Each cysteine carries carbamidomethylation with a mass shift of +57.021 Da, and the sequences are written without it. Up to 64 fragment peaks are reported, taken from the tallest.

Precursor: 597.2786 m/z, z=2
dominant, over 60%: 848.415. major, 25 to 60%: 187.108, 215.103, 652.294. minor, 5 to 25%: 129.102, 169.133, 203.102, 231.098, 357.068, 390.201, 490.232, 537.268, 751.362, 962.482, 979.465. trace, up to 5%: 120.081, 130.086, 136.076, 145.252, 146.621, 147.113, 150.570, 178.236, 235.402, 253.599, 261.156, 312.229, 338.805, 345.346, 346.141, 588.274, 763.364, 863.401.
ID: DVMPVN[Deamidated]FEGGK
Posterior probability: 0.99
Modifications: deamidation on N6
Elemental formula: C52H80N12O18S
Mass error: -0.7 ppm
Observed mass: 1192.543 Da
Order taken from the database: D1-V2
Explained peaks:
* 848.415 = y8
* 652.294 = y6
* 187.108 = a2
* 215.103 = b2
* 537.268 = y5
* 751.362 = y7
* 979.465 = y9
* 490.232 = y9++
* 390.201 = y4
* 129.102 = y1-H2O
* 261.156 = y3
* 588.274 = p-H2O++
* 130.086 = y1-NH3
* 147.113 = y1
* 346.141 = b3
* 120.081 = immonium F

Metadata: The study covers Spodoptera frugiperda and Trichoplusia ni. Sample details: strain: High Five; material: cells; extract: tryptic peptides, high pH reversed-phase prefractionated; method: MaxQuant Andromeda peak list, HCD FTMS. Protein digestion was performed with trypsin. These are deconvoluted peaks, so an ion of higher charge, the precursor included, can appear at its 1+ m/z.